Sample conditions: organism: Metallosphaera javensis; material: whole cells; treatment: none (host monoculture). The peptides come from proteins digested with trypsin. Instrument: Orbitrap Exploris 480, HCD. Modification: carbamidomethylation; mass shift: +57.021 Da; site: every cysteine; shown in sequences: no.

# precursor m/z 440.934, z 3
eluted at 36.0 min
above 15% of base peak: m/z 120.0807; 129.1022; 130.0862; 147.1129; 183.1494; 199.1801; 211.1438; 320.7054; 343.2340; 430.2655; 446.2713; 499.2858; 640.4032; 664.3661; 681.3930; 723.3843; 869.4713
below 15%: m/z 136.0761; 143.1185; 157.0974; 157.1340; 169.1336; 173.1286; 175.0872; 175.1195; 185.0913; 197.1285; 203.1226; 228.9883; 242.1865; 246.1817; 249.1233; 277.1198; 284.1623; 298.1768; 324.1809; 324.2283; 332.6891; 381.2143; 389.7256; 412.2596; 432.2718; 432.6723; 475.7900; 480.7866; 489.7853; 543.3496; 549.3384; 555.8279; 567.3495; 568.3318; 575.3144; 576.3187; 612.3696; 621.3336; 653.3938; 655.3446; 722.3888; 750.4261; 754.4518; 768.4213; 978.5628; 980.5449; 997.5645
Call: PLIKDNPLSPVK, 0.99
Calculated monoisotopic mass: 1319.7813 Da; Intensity explained: 75%; Neutral mass: 1319.780 Da; Specificity: one end was not made by the enzyme; Stretches of unproven order: none
Peaks accounted for:
| m/z | ion |
|---|---|
| 129.1022 | y(1)-H2O |
| 130.0862 | y(1)-NH3 |
| 147.1129 | y(1) |
| 157.0974 | SP-CO internal |
| 169.1336 | PV-CO internal |
| 183.1494 | a(2) |
| 185.0913 | SP internal |
| 197.1285 | PV internal |
| 211.1438 | b(2) |
| 242.1865 | IK internal |
| 246.1817 | y(2) |
| 284.1623 | SPV internal |
| 298.1768 | PLS internal |
| 320.7054 | y(6)++ |
| 324.2283 | b(3) |
| 332.6891 | b(6)-NH3++ |
| 343.2340 | y(3) |
| 381.2143 | b(7)-NH3++ |
| 389.7256 | b(7)++ |
| 412.2596 | y(4)-H2O |
| 430.2655 | y(4) |
| 446.2713 | b(8)++ |
| 489.7853 | b(9)++ |
| 499.2858 | y(9)++ |
| 543.3496 | y(5) |
| 549.3384 | b(5)-H2O |
| 555.8279 | y(10)++ |
| 567.3495 | b(5) |
| 612.3696 | y(11)++ |
| 640.4032 | y(6) |
| 653.3938 | a(6) |
| 664.3661 | b(6)-NH3 |
| 681.3930 | b(6) |
| 754.4518 | y(7) |
| 869.4713 | y(8) |
| 978.5628 | b(9) |
| 980.5449 | y(9)-NH3 |
| 997.5645 | y(9) |